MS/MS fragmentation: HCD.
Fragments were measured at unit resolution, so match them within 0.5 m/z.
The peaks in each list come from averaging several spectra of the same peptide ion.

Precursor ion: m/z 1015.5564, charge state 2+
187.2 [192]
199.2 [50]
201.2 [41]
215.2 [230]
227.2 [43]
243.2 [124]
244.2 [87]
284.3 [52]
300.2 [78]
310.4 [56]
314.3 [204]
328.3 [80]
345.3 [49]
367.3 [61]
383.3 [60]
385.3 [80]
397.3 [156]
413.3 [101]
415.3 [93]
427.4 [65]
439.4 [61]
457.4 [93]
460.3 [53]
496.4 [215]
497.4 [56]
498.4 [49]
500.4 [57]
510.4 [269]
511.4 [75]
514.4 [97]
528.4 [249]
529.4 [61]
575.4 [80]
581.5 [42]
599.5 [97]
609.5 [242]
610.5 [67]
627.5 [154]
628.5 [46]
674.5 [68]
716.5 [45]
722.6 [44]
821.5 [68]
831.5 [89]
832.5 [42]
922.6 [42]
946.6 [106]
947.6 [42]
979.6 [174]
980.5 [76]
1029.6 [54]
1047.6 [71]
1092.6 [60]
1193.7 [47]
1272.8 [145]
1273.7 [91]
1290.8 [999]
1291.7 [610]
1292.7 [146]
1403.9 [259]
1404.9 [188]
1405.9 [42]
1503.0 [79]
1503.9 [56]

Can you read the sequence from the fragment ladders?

At charge 2+, a precursor m/z of 1015.5564 gives a neutral mass of 2029.098 Da.

Stepping through the y ions from the C-terminus, beginning from water plus a proton (19.018):
y2 244.2: +225.2 = a gap, perhaps K/Q + P
y3 345.3: +101.1 = T
y4 460.3: +115.0 = D
y5 575.4: +115.1 = D
y6 674.5: +99.1 = V
y7 821.5: +147.0 = F
y8 922.6: +101.1 = T
y9 979.6: +57.0 = G
y10 1092.6: +113.0 = L/I
y11 1193.7: +101.1 = T
y12 1290.8: +97.1 = P
y13 1403.9: +113.1 = L/I
y14 1503.0: +99.1 = V
Step from the last y ion to MH+: 527.1 = an open gap

b ladder, read from the N-terminal end, beginning with a proton (1.007):
b2 215.2: +214.2 = a gap, perhaps D + V, or L/I + T
b3 328.3: +113.1 = L/I
b4 457.4: +129.1 = E
b5 528.4: +71.0 = A
b6 627.5: +99.1 = V

Combined: [gap 214.2]LEAVLPTLGTFVDDT[gap 225.2]. These steps give only the mass of each gap. Mass does not tell L from I, so L stands for either.

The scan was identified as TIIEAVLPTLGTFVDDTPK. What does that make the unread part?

TI accounts for the 214.2 gap (calc. 214.132).
PK accounts for the 225.2 gap (calc. 225.148).
The whole peptide comes to 2029.098 Da, against 2029.098 measured.

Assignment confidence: very high, 99%
Peak identities:
- a(2), 187.2
- b(2), 215.2
- y(2)-NH3, 227.2
- y(2), 244.2
- a(3), 300.2
- b(3)-H2O, 310.4
- b(3), 328.3
- y(3), 345.3
- b(4)-H2O, 439.4
- b(4), 457.4
- y(4), 460.3
- a(5), 500.4
- b(5)-H2O, 510.4
- b(5), 528.4
- b(5) iso1, 529.4
- y(5), 575.4
- a(6), 599.5
- b(6)-H2O, 609.5
- b(6), 627.5
- b(6) iso1, 628.5
- y(6), 674.5
- b(7)-H2O, 722.6
- y(7), 821.5
- y(8), 922.6
- y(9), 979.6
- y(9) iso1, 980.5
- y(10), 1092.6
- y(11), 1193.7
- y(12)-H2O, 1272.8
- y(12), 1290.8
- y(12) iso1, 1291.7
- y(13), 1403.9
- y(13) iso1, 1404.9
- y(14), 1503.0
- y(14) iso1, 1503.9